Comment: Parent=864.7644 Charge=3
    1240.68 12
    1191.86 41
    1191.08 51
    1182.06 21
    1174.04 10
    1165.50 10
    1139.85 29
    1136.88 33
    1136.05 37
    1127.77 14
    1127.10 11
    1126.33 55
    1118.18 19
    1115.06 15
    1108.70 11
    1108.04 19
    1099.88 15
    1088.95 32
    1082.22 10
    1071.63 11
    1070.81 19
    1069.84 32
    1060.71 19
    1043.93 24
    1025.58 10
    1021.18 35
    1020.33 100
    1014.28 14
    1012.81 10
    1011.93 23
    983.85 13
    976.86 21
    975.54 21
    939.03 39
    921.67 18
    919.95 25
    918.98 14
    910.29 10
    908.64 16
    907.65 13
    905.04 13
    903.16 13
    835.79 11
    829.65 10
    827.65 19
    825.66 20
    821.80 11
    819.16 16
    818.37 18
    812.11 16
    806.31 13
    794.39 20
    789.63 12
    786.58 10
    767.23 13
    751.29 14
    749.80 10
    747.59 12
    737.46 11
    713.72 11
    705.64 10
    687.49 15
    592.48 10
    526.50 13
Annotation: 789.63 y14 2+; 918.98 y17 2+; 1020.33 y19 2+; 1126.33 y21 2+; 1069.84 y20 2+ or b20 2+
Interpretation: IVELVSDSDGRSVESLSDHLGYSK
Certainty: fairly high
Modified residues: none
Formula: C110H178N30O42
Calculated mass: 2591.2715 Da
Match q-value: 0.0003
From protein: HTH-type transcriptional regulator GlpR (glpR, D4GYE7)
Residues: 10-33
Organism: Haloferax volcanii
Order not shown by the fragments: I1-E3, L4-V5, S6-D7, S8-G10, R11-K24

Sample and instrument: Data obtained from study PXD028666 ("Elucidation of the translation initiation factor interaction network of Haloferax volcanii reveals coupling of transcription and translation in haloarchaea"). The sample derives from Haloferax volcanii. Sample conditions: material: cytoplasmic extract, nickel affinity eluate; extract: His6-tag co-affinity isolation, tryptic digest. Protein digestion was performed with trypsin. Fragmentation: CID; instrument: LTQ Orbitrap Velos. Fragment tolerance: 0.5 m/z.